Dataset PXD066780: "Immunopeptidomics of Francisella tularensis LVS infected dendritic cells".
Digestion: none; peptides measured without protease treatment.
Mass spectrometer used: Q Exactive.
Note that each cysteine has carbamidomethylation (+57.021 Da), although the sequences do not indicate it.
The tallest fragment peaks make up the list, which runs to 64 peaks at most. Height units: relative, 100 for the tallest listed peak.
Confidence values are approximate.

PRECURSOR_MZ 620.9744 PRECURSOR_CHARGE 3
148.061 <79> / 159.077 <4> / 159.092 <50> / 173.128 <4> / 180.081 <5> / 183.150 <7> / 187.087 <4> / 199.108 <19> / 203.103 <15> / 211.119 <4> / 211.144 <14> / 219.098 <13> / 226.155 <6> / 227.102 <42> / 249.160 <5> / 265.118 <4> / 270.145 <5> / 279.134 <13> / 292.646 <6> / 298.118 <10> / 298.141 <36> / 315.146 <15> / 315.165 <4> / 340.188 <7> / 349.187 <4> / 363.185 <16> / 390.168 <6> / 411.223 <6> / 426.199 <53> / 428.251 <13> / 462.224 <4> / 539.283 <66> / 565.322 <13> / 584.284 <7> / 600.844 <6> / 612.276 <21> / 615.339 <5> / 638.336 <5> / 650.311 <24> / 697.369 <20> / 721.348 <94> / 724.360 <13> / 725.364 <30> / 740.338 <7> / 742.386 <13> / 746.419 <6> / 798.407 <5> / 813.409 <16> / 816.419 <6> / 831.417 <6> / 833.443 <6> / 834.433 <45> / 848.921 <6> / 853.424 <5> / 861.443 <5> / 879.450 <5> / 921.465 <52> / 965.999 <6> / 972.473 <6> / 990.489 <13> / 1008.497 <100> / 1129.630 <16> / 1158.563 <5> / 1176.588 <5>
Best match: IPEAQWQSSLARTSSAE (very high, 99%)
Mods: none
Chemical formula: C79H125N23O29
Monoisotopic mass: 1859.9014 Da
Mass error: +0.0 ppm
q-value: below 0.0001
Protein's organism: Mus musculus
Residues the ladder does not order: I1-P2, R12-S15
Labelled peaks: {"1008.497": "y10+", "721.348": "y7+", "148.061": "y1+", "539.283": "b5+", "426.199": "int(PEAQ)", "921.465": "y9+", "159.092": "immonium W", "834.433": "y8+", "227.102": "int(PE)", "298.141": "int(PEA)", "725.364": "b6+", "650.311": "y6+", "612.276": "int(PEAQW)", "697.369": "a6+", "199.108": "int(PE-CO)", "315.146": "int(QW)", "211.144": "b2+", "219.098": "y2+", "990.489": "y10-H2O+", "740.338": "int(PEAQWQ)", "340.188": "b3+", "183.150": "a2+", "816.419": "y8-H2O+", "848.921": "b16-NH3++", "411.223": "b4+", "853.424": "b7+", "159.077": "int(SA)"}